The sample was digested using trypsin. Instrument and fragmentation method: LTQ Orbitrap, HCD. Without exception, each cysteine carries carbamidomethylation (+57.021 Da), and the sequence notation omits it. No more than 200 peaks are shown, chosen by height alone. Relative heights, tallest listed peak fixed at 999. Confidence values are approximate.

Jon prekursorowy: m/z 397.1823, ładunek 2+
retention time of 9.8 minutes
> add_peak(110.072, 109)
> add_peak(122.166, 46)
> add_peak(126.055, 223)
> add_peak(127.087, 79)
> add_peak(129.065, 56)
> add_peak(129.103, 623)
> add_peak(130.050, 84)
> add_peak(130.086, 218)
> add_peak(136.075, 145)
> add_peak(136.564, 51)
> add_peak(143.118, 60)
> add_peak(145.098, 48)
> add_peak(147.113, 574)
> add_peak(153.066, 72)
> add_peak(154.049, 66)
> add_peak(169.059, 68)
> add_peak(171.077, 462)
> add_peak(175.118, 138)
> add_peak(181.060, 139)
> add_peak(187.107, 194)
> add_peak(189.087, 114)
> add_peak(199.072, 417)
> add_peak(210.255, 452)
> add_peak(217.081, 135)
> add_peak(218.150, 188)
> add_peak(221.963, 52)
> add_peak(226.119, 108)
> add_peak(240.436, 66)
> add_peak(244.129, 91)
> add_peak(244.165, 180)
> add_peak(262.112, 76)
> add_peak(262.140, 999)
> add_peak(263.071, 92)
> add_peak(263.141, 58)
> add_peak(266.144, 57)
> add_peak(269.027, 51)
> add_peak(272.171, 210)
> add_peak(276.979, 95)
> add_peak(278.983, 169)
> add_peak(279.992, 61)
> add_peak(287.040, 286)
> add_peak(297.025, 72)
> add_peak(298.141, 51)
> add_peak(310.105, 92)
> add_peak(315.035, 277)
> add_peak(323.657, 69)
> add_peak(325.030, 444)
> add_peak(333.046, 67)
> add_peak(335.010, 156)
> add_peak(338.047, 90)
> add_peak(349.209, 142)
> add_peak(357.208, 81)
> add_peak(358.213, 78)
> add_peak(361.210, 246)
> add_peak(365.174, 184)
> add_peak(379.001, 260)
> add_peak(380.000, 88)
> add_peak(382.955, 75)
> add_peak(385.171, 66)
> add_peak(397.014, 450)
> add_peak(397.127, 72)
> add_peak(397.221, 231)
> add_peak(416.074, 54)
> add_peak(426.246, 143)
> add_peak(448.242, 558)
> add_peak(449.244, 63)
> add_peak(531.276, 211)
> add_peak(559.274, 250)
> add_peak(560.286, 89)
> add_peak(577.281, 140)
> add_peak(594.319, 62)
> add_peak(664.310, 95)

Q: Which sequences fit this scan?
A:
  ESESVDK	99%

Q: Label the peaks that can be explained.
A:
y1-H2O+	129.103
y1-NH3+	130.086
y1+	147.113
a2+	189.087
b2-H2O+	199.072
b2+	217.081
y2-H2O+	244.129
y2+	262.140
y2+ isotope	263.141
y6-H2O++	323.657
y3+	361.210
y4+	448.242
y4+ isotope	449.244
y5-H2O+	559.274
y5+	577.281
y6+	664.310

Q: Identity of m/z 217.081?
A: m/z 217.081 corresponds to b2+, i.e. the first 2 residues (ES), charge 1+.

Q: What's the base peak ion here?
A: At m/z 262.140 the ion is y2+, which denotes the last 2 residues (DK), charge 1+.

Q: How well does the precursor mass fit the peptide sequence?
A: The theoretical m/z is 397.1823, which gives an error of -0.1 ppm.